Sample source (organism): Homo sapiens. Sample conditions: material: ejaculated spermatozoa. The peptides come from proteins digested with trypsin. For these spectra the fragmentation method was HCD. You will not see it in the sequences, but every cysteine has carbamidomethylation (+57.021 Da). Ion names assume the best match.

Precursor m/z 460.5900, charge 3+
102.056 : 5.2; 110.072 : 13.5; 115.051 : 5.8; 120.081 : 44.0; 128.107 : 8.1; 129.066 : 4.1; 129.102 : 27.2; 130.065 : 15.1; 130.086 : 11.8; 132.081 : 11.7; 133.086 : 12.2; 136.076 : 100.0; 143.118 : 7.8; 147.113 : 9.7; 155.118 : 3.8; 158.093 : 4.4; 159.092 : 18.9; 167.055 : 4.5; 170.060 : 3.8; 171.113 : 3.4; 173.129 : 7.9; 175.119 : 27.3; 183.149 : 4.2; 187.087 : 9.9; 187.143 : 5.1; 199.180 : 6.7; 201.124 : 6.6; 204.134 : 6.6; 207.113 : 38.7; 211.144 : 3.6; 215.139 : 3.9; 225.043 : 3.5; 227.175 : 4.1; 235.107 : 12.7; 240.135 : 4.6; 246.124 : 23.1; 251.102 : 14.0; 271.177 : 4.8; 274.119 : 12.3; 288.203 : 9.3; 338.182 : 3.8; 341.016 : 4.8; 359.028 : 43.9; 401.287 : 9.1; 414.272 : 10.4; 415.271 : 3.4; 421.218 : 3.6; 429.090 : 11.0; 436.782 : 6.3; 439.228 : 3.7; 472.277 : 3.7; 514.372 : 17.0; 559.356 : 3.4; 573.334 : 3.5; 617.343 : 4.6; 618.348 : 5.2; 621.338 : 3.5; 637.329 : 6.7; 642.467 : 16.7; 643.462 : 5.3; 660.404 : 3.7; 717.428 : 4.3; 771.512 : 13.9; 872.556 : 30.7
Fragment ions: 175.119 is y1 | 288.203 is y2 | 401.287 is y3 | 514.372 is y4 | 642.467 is y5 | 771.512 is y6 | 872.556 is y7 | 436.782 is y7++ | 573.334 is y9++ | 235.107 is b2 | 158.093 is y1-NH3 | 271.177 is y2-NH3 | 207.113 is a2 | 199.180 is int LI-CO | 227.175 is int LI | 246.124 is int SW-CO | 251.102 is int YS | 274.119 is int SW | 472.277 is int TEKL | 102.056 is immonium E | 136.076 is immonium Y | 159.092 is immonium W
Peptide candidates: {"AYSWTEKLILR": "very likely"}
Calculated mass: 1378.7609 Da
Measured neutral mass: 1378.748 Da
Stretches of unproven order: A1-Y2, S3-W4